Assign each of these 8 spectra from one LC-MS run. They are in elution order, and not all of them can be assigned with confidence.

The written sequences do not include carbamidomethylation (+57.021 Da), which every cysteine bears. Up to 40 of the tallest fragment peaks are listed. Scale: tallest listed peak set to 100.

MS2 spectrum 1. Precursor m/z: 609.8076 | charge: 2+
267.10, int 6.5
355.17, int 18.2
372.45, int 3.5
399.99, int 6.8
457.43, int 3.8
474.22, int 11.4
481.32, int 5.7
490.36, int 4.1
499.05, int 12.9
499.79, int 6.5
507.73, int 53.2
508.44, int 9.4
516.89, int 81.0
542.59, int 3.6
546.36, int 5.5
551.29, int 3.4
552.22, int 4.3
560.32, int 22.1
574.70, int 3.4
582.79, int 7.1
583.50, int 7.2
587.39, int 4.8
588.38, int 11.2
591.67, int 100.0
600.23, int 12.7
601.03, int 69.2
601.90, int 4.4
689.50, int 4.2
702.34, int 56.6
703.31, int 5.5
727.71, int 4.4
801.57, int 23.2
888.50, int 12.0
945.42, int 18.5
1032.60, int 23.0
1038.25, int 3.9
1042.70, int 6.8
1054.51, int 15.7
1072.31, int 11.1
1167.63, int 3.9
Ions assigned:
y4	474.22
y5	588.38
y6	702.34
y7	801.57
y8	888.50
y9	945.42
y10	1032.60
y10 2+	516.89
y11 2+	560.32
b11	1072.31
y10-H2O 2+	507.73
y11-H2O 2+	551.29
b5-H2O	399.99
b6-H2O	499.05
b11-H2O	1054.51
precursor-H2O 2+	601.03
y6 isotope	703.31
Peptide candidates:
1. VSSGSVNNNNVK [near certain, 99%]
Calculated mass: 1217.6000 Da
Error: +0.5 ppm
Precursor neutral mass: 1217.601 Da
Peptide ends: one end was not made by the enzyme

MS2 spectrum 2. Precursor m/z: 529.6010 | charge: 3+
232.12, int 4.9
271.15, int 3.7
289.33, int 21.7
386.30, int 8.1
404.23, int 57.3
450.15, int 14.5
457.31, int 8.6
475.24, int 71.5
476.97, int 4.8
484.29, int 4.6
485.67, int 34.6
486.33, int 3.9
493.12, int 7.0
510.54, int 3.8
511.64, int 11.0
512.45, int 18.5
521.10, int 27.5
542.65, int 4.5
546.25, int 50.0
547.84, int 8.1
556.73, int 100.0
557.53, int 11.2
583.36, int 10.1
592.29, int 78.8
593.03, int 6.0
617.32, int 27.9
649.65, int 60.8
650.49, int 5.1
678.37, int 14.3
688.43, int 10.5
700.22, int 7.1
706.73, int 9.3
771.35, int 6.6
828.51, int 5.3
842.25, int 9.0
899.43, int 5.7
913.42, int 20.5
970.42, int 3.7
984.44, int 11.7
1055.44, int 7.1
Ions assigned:
y2	232.12
y3	289.33
y4	404.23
y5	475.24
y6	546.25
y7	617.32
y8	688.43
b10	771.35
b11	899.43
b11 2+	450.15
b12	970.42
b12 2+	485.67
b13 2+	521.10
b14 2+	556.73
b15 2+	592.29
b16 2+	649.65
b17 2+	678.37
b18 2+	706.73
y3-H2O	271.15
y5-H2O	457.31
b12-H2O 2+	476.97
b13-H2O 2+	512.45
b14-H2O 2+	547.84
b15-H2O 2+	583.36
b10 2+ or y4-H2O	386.30
Peptide candidates:
1. LGGGSDAAAAKAAAADGGR [near certain, 99%]
Calculated mass: 1585.7808 Da
Error: +0.2 ppm
Precursor neutral mass: 1585.781 Da
Peptide ends: one end was not made by the enzyme

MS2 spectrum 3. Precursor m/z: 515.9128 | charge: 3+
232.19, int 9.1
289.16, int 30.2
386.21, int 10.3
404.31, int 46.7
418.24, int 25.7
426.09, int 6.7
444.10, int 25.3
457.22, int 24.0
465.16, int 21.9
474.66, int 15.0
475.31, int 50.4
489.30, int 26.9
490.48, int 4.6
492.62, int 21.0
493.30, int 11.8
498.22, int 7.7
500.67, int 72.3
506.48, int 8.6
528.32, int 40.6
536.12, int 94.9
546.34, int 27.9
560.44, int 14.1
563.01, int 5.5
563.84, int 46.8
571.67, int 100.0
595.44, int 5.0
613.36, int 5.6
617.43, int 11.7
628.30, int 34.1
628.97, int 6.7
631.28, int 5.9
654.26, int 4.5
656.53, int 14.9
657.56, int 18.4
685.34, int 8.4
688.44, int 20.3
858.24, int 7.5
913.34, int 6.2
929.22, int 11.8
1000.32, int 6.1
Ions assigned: -
Peptide candidates: unknown
Precursor neutral mass: 1544.717 Da

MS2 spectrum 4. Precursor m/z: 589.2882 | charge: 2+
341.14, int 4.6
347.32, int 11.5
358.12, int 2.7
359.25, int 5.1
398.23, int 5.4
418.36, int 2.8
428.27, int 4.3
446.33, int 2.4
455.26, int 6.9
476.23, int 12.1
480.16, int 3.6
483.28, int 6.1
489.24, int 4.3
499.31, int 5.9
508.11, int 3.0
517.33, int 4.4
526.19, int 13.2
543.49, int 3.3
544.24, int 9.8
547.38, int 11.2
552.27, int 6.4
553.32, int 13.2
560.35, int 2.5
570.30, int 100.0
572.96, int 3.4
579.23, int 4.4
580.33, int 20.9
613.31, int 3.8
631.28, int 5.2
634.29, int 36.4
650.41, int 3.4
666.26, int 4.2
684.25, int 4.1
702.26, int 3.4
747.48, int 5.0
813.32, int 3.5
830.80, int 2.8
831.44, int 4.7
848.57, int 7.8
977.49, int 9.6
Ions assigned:
y3	347.32
y4	476.23
y5	547.38
y6	634.29
y7	747.48
y8	848.57
y9	977.49
b5	544.24
b6	631.28
b7	702.26
b5-H2O	526.19
b6-H2O	613.31
b7-H2O	684.25
b8-H2O	813.32
precursor-H2O 2+	580.33
Peptide candidates:
1. SIETLSAEN[Deamidated]GR [very likely, 90%]
Calculated mass: 1176.5622 Da
Error: -0.3 ppm
Precursor neutral mass: 1176.562 Da

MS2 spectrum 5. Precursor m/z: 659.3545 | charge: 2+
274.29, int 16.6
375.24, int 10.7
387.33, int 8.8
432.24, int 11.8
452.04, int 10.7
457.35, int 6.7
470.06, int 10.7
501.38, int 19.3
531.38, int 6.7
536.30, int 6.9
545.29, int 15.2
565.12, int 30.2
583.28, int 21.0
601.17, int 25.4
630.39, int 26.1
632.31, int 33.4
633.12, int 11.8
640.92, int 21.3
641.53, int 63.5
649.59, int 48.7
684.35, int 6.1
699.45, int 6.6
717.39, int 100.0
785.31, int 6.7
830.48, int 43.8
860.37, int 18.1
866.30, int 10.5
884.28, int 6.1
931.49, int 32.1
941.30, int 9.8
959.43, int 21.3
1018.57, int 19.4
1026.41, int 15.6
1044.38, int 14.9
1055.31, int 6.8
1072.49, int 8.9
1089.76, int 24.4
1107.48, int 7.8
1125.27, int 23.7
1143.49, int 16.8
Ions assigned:
y2	274.29
y4	501.38
y5	630.39
y6	717.39
y7	830.48
y8	931.49
y9	1018.57
y10	1089.76
y10 2+	545.29
b6	601.17
b10	1044.38
b11	1143.49
y6-H2O	699.45
y8-H2O 2+	457.35
y10-NH3	1072.49
y10-H2O 2+	536.30
b5-H2O	470.06
b6-H2O	583.28
b10-H2O	1026.41
y3 or b4	387.33
Peptide candidates:
1. Q[Deamidated]VASTLSENLVR [near certain, 99%]
Calculated mass: 1316.6936 Da
Error: +0.6 ppm
Precursor neutral mass: 1316.694 Da

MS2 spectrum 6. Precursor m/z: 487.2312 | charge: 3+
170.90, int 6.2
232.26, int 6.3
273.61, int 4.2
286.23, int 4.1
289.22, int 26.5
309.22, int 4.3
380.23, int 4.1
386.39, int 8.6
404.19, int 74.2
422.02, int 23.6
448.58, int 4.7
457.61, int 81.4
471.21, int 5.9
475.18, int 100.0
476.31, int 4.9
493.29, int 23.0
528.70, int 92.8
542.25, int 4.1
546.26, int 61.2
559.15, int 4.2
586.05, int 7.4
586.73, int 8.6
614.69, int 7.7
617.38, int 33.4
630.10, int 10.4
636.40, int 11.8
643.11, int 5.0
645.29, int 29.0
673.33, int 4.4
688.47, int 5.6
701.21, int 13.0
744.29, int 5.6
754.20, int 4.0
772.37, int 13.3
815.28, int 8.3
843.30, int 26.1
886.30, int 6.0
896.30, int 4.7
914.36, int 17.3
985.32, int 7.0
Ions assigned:
y2	232.26
y3	289.22
y4	404.19
y5	475.18
y6	546.26
y6 2+	273.61
y7	617.38
y7 2+	309.22
y8	688.47
y9 2+	380.23
y17 2+	673.33
b10	701.21
b11	772.37
b12	843.30
b12 2+	422.02
b13	914.36
b13 2+	457.61
b14	985.32
b14 2+	493.29
b15 2+	528.70
b16 2+	586.73
b17 2+	614.69
b11-H2O	754.20
b13-H2O	896.30
b9 or y16 2+	630.10
y5 isotope	476.31
Peptide candidates:
1. GGSGGQ[Deamidated]GAGAAAAAADGGR [very likely, 90%]
Calculated mass: 1458.6447 Da
Error: +18.5 ppm
Precursor neutral mass: 1458.672 Da

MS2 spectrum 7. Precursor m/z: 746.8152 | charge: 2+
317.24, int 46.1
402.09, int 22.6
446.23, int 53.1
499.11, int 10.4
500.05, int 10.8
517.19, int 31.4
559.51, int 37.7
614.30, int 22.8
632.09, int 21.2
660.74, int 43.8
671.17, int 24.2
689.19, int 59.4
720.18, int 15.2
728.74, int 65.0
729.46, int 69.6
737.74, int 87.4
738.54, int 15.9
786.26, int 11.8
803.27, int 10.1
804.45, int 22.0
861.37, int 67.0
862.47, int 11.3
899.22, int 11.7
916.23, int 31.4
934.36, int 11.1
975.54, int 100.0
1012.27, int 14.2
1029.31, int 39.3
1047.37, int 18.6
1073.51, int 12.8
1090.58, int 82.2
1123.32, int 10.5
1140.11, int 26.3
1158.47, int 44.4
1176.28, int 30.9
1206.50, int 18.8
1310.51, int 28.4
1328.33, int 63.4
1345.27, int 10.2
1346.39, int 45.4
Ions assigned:
y3	317.24
y4	446.23
y5	559.51
y7	804.45
y8	861.37
y11	1206.50
y12 2+	660.74
b4	402.09
b5	517.19
b6	632.09
b7	689.19
b8	803.27
b9	934.36
b10	1047.37
b11	1176.28
b13	1346.39
y10-H2O	1073.51
b5-H2O	499.11
b5-NH3	500.05
b6-H2O	614.30
b7-H2O	671.17
b9-H2O	916.23
b10-H2O	1029.31
b8-NH3 or y7-H2O	786.26
precursor-H2O 2+	737.74
y8 isotope	862.47
Peptide candidates:
1. DGNDDN[Deamidated]GNMLEGLK [likely, 80%]
2. DGN[Deamidated]DDNGNMLEGLK [long shot, 10%]
Localization is not certain.
Precursor neutral mass: 1491.616 Da

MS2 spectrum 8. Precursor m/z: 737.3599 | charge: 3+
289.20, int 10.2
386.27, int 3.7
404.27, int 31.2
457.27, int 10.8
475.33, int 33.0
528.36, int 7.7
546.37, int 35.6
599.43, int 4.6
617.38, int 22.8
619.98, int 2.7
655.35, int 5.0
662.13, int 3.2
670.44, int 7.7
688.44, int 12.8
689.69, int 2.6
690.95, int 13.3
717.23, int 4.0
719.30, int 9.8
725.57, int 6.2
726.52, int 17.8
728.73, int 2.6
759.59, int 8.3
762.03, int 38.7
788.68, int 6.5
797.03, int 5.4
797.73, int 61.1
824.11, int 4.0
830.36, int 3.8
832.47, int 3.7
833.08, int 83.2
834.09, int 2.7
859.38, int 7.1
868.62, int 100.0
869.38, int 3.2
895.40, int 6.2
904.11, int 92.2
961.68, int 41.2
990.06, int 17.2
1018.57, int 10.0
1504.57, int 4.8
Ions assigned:
y6	688.44
y7	759.59
y14 2+	797.03
b5	617.38
y6-H2O	670.44
b5-H2O	599.43
Peptide candidates:
1. VSHRHSEHIHTQ[Deamidated]AGSHYPK with an M+1 precursor [toss-up, 50%]
2. another sequence or form [toss-up, 50%]
Precursor neutral mass: 2209.058 Da (M+1 peak)

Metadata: Source organism: Trichonephila clavipes. Conditions of this sample: material: dragline silk. Proteolysis: trypsin. The data come from LTQ Orbitrap. The fragment scans are low resolution (about ±0.5 m/z).